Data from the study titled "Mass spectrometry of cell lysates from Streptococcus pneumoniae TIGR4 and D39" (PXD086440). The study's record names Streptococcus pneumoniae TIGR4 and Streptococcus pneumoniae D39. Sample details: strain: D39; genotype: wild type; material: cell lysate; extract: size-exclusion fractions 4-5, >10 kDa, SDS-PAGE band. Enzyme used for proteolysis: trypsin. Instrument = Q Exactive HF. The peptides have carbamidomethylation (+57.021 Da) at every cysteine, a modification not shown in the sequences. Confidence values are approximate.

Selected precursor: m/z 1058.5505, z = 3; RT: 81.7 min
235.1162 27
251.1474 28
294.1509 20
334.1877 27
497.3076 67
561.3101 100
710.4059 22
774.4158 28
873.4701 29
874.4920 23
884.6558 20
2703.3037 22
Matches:
#1 VPHLADLKPSGQYVFQDLYEVGGVPAVM[Oxidation]K (confidence 60%)
What each peak is: {"294.1509": "y2", "334.1877": "b3", "497.3076": "y5-CH4SO", "561.3101": "y5", "774.4158": "y8", "873.4701": "y9"}